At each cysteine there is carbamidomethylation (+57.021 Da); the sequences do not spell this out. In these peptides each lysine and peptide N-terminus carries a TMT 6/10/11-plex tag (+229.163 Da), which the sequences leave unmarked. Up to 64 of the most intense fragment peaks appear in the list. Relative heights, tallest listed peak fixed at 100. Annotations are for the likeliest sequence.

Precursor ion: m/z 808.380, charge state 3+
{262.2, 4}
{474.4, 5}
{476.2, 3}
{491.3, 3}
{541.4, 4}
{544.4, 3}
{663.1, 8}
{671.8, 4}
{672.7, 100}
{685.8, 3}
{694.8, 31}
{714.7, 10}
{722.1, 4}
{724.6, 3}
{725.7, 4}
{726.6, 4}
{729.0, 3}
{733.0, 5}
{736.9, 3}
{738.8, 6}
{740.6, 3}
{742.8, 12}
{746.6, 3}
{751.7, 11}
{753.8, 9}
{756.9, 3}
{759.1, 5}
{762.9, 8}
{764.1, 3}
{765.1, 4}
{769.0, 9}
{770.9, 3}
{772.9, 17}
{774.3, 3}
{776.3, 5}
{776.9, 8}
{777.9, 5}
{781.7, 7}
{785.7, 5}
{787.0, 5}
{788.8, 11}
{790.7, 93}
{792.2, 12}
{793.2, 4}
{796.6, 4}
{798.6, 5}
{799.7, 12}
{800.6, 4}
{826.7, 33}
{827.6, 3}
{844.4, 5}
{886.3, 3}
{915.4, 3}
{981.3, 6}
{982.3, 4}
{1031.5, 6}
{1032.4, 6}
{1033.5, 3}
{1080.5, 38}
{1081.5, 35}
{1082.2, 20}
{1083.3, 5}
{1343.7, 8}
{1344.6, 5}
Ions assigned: no ion series assigned
ID: unknown
Observed mass: 2422.118 Da

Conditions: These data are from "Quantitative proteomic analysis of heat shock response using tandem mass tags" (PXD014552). Sample from Saccharomyces cerevisiae. Conditions of this sample: run type: fraction series; method: TMT 2-plex, multinotch SPS-MS3, Orbitrap Fusion; fraction: super-fraction 2. Low-resolution MS/MS; allow 0.5 m/z on fragment masses.